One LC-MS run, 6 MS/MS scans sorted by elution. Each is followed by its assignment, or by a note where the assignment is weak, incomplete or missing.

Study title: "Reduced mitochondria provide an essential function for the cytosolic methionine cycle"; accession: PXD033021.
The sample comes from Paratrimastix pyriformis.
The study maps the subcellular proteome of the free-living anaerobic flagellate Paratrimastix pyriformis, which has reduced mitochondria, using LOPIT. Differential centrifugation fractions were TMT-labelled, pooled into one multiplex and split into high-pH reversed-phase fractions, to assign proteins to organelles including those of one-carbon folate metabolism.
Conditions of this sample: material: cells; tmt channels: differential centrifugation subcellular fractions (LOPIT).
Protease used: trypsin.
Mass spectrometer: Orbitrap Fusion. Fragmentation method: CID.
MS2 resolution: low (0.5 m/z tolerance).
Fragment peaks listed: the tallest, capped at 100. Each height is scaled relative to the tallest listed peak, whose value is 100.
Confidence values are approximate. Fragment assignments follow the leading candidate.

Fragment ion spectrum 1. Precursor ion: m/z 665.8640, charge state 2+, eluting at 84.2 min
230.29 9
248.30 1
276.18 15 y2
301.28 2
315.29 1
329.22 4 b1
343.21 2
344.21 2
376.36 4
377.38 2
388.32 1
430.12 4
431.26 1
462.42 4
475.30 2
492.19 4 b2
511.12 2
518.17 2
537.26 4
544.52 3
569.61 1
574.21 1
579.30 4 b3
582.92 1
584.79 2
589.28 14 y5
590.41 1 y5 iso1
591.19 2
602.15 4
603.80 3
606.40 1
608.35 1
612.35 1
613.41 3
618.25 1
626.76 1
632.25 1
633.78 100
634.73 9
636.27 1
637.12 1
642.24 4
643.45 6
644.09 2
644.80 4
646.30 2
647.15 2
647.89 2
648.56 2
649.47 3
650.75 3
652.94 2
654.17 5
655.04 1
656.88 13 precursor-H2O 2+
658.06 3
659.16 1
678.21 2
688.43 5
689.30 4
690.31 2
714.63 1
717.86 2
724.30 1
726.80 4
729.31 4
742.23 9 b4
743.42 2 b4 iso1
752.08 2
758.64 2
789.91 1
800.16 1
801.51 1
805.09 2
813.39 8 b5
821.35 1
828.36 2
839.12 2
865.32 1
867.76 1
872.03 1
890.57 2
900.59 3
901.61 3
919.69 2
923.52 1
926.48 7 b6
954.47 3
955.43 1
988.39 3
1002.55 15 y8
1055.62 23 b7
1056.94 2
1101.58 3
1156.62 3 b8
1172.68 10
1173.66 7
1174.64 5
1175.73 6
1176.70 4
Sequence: (tmt)-VYSYALQ(deam)TR (very high, 99%)
Theoretical neutral mass: 1329.7132 Da
Organism: Paratrimastix pyriformis
Order taken from the database: none

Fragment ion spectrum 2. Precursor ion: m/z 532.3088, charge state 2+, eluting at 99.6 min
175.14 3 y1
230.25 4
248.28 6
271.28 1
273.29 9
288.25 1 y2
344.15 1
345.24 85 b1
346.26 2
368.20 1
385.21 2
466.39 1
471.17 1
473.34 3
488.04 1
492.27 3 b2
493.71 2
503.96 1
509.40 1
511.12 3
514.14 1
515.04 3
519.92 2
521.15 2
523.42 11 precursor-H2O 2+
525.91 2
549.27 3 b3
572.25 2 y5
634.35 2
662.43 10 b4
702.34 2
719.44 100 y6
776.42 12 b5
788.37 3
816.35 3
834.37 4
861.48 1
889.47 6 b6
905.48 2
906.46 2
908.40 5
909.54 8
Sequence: (tmt)-N(deam)FGINLR (very high, 99%)
Theoretical neutral mass: 1062.6025 Da
Organism: Paratrimastix pyriformis
Order taken from the database: none

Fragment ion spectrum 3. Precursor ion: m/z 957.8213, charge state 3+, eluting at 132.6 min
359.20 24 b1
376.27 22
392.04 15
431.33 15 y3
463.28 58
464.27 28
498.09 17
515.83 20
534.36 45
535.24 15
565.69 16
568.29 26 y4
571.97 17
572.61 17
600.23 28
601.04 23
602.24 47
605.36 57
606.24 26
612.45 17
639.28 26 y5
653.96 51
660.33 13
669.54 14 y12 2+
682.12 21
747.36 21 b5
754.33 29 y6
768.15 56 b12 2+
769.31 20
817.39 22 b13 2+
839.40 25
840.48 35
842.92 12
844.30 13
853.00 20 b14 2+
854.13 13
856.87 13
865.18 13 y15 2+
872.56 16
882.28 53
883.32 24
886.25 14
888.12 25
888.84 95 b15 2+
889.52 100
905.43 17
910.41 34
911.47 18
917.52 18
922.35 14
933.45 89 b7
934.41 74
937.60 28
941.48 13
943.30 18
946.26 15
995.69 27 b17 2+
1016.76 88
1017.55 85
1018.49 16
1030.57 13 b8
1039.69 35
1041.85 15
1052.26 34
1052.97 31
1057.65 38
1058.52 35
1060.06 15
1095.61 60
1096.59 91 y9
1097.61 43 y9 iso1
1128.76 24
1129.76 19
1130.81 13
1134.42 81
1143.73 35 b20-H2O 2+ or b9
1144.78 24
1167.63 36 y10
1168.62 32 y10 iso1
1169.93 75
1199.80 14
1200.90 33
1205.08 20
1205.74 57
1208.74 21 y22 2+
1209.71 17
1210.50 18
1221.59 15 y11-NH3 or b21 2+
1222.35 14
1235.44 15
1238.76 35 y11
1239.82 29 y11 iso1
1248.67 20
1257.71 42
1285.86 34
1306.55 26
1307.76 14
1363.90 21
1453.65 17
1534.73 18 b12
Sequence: (tmt)-EPGSFGEPLYLDVAATIQN(deam)AHQQR (moderate, 80%); or (tmt)-EPGSFGEPLYLDVAATIQ(deam)NAHQQR (very low, 15%)
The site of the modification is ambiguous.

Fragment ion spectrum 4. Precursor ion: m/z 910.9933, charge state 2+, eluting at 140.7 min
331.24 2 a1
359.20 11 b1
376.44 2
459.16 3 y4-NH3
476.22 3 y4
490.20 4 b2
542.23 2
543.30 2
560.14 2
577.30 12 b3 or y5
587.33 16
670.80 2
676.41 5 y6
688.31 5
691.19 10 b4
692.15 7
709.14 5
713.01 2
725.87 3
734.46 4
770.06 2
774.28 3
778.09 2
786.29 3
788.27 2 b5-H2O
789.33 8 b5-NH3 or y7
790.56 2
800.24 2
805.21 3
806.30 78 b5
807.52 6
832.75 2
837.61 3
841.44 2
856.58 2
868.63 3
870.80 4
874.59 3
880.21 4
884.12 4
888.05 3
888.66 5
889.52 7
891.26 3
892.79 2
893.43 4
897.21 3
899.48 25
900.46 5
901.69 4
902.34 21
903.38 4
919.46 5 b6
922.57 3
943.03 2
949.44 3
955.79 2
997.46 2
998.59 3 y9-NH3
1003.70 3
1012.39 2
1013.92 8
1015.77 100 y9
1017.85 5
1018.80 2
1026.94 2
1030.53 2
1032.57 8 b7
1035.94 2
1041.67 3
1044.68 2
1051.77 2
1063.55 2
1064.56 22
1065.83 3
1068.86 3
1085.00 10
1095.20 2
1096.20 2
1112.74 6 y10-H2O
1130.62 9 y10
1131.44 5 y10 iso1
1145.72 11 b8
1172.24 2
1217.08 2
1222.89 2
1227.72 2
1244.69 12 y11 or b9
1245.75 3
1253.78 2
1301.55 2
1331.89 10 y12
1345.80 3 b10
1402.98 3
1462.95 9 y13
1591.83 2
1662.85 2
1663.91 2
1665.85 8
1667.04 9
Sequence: (tmt)-EMSNN(deam)LLLVTGPFR (very high, 99%)
Theoretical neutral mass: 1819.9705 Da
Organism: Paratrimastix pyriformis
Order taken from the database: S3-N4, V9-T10, G11-R14

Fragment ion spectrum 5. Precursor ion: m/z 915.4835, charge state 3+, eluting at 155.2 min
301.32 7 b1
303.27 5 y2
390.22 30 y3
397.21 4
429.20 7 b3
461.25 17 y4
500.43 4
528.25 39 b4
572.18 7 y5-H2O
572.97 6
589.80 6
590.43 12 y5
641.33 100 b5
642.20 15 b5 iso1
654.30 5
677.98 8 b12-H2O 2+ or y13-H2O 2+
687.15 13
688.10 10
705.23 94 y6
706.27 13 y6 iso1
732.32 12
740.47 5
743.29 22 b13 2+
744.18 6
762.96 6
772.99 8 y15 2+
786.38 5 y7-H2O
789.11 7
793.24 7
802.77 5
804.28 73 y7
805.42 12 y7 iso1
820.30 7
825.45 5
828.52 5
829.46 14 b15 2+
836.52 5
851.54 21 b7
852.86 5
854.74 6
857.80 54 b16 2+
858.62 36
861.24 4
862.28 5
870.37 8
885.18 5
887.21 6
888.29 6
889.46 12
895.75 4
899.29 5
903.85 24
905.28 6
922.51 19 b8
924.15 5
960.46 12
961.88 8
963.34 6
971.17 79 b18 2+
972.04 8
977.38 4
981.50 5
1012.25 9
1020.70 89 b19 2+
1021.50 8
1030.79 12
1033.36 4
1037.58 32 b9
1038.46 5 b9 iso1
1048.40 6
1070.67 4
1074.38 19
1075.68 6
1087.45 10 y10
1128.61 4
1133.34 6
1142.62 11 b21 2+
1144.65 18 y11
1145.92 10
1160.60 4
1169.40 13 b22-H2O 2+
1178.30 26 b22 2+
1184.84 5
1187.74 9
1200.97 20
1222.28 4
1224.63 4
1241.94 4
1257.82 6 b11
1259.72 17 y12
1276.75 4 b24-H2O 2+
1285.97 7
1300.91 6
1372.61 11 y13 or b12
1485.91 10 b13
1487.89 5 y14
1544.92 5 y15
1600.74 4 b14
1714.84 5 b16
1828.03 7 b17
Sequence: (tmt)-AGAVLPLADYGDLDGGLLVDEASQR (very high, 99%)
Theoretical neutral mass: 2743.4231 Da
Organism: Paratrimastix pyriformis
Cleavage: one end was not made by the enzyme
Order taken from the database: G2-A3, P6-L7, D12-L13, Q24-R25

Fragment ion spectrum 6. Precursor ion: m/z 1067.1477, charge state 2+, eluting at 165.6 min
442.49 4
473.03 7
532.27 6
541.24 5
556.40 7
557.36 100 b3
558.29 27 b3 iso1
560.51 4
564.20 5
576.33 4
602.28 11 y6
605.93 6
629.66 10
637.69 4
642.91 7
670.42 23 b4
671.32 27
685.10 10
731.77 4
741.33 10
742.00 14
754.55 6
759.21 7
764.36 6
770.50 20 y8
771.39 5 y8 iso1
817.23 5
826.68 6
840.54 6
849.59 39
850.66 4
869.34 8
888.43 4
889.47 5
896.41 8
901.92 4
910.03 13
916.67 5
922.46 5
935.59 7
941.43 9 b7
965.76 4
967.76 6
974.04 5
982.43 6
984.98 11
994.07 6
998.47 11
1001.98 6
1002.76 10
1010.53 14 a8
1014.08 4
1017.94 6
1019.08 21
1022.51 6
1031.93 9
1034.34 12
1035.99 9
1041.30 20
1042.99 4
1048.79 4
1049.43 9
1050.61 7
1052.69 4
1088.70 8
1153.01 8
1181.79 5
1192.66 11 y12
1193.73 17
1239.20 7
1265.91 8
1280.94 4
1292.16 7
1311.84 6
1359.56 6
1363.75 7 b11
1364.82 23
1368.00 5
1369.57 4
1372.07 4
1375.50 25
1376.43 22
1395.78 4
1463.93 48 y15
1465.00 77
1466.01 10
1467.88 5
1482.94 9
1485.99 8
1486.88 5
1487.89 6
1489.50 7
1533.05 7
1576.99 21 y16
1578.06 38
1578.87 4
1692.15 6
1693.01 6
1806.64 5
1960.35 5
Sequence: (tmt)-VLDIPSSPLLVPALGGLSR (moderate, 75%); or another sequence or form (very low, 25%)